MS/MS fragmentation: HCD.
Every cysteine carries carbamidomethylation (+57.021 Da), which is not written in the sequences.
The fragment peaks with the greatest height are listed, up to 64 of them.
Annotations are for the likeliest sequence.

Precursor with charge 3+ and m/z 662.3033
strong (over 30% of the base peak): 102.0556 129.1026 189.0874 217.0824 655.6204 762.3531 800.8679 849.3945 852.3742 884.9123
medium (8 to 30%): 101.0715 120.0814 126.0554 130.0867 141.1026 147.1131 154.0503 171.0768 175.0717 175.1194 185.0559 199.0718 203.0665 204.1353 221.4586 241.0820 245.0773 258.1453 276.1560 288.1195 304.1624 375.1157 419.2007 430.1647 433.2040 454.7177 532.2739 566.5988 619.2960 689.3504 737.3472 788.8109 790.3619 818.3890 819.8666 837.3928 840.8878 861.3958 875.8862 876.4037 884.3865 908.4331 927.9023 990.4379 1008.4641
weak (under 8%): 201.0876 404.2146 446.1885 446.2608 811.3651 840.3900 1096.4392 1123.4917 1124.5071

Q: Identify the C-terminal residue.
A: Residue: arginine (R).

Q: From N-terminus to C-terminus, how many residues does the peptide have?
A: 17 residues long.

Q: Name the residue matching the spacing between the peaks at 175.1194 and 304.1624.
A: Spacing 129.0430 -> glutamate (E), residue mass 129.0426.

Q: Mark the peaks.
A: y1 at 175.12; y2 at 304.16; y3 at 433.20; y4 at 532.27; y6 at 790.36; y7 at 861.40; y8 at 990.44; y13(2+) at 800.87; y14(2+) at 849.39; y14(3+) at 566.60; y15(2+) at 884.91; b2 at 217.08; b3 at 288.12; b10 at 1124.51; y14-H2O(2+) at 840.39; y14-NH3(2+) at 840.89; y15-NH3(2+) at 876.40; b2-H2O at 199.07; a2 at 189.09; int. EA at 201.09; imm E at 102.06

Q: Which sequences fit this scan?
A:
1) SEAPPREPMEAEEVEER (confidence 99%)